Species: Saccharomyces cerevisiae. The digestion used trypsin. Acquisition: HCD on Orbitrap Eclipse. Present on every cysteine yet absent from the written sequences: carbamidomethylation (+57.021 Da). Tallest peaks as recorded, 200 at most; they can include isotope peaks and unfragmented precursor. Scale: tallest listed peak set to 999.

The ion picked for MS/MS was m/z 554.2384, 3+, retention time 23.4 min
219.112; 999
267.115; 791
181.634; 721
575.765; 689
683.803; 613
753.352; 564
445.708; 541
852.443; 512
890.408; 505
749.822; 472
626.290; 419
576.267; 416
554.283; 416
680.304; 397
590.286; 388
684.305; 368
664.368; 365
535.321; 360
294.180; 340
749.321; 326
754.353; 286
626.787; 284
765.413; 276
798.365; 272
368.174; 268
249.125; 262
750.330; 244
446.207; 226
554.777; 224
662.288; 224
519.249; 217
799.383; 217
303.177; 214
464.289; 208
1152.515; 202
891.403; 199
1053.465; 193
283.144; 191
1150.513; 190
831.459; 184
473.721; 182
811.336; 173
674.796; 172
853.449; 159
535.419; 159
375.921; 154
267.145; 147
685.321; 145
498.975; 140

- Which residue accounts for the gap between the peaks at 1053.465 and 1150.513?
  Subtraction gives 97.048, which matches the residue mass of proline (P) (97.053).

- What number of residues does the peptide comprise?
  13 residues.

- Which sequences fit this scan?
  YMDTPYHYASEQR
Confidence: confident, 99%

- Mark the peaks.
  y2	303.177
y4	519.249
y5	590.286
y6	753.352
y7	890.408
y7 2+	445.708
y8	1053.465
y9	1150.513
y9 2+	575.765
y10 2+	626.290
y11 2+	683.803
y12 2+	749.321
y6-H2O 2+	368.174
y11-H2O 2+	674.796
a2	267.115
y7 2+ iso1	446.207
y9 2+ iso1	576.267
y10 2+ iso1	626.787
y11 2+ iso1	684.305
y12 2+ iso1	749.822
y12 2+ iso2	750.330
y6 iso1	754.353